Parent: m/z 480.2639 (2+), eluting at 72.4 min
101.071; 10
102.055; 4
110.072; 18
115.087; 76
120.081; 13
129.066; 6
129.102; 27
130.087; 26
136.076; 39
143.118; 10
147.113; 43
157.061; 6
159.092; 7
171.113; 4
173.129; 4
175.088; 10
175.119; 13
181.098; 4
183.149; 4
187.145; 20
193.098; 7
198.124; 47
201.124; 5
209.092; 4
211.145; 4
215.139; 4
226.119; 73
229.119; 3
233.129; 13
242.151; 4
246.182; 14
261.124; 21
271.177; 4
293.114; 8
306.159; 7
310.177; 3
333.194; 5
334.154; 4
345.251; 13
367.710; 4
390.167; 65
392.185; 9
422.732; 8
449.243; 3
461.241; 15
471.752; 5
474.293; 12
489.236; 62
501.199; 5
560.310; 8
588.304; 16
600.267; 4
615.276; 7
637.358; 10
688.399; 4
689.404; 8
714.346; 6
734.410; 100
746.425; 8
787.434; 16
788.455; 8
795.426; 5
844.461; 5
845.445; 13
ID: PQPYEVVK (high, 99%)
Molecular formula: C45H70N10O13; Calculated monoisotopic mass: 958.5124 Da; Explained intensity: 68%; Taxon: Bombyx mori; Residues the ladder does not order: P1-Q2
Peaks accounted for:
- 101.071: immonium Q
- 102.055: immonium E
- 129.102: y1-18
- 130.087: y1-17
- 136.076: immonium Y
- 147.113: y1
- 198.124: a2
- 201.124: int EV-28
- 209.092: b2-17
- 226.119: b2
- 229.119: int EV
- 233.129: int PY-28
- 246.182: y2
- 261.124: int PY
- 293.114: int YE
- 310.177: y5-18^2
- 345.251: y3
- 367.710: y6^2
- 390.167: int PYE
- 392.185: int YEV
- 422.732: y7-18^2
- 471.752: p-17^2
- 474.293: y4
- 489.236: int PYEV
- 588.304: int PYEVV
- 615.276: b5
- 637.358: y5
- 714.346: b6
- 734.410: y6
- 844.461: y7-18
- 845.445: y7-17

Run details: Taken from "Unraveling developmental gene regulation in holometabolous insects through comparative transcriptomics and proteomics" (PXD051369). Sample origin: Bombyx mori. Recorded for this sample: material: whole animal; time: pupa, day 3 post-pupation; stage: pupa. The digestion used trypsin. MS/MS on Orbitrap Exploris 480, fragmentation by HCD.